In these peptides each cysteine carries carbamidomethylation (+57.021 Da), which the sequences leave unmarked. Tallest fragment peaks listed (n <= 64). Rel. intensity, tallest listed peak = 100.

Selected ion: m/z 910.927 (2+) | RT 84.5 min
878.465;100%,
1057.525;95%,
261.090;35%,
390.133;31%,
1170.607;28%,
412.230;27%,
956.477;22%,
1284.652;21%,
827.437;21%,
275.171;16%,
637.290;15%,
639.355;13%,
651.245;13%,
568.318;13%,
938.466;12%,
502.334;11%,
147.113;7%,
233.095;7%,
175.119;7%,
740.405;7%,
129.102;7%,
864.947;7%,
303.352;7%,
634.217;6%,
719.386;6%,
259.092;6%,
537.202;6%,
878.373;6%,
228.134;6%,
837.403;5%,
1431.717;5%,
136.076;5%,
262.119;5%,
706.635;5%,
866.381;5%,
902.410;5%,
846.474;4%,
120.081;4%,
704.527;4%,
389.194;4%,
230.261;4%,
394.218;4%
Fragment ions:
mz,ion
147.11,y1+
275.17,y3+
412.23,y4+
568.32,y6+
639.36,y7+
740.41,y8+
827.44,y9+
956.48,y10+
1057.53,y11+
1170.61,y12+
1284.65,y13+
1431.72,y14+
261.09,b2+
390.13,b3+
537.20,b4+
651.25,b5+
129.10,y1-H2O+
394.22,y4-H2O+
938.47,y10-H2O+
634.22,b5-NH3+
233.10,a2+
902.41,parent-NH3++
228.13,internal NI
259.09,internal EE
262.12,internal FN
120.08,imm(F)
Assignment: MEEFNITESTAGVHGAK [firm]
Mods: none
Calculated monoisotopic mass: 1819.8411 Da
Intensity explained: 69%
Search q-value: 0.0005
Stretches of unproven order: M1-E2, G12-V13, G15-A16

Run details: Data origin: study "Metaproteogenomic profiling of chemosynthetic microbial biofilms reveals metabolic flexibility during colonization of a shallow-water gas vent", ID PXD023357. The protease here was trypsin.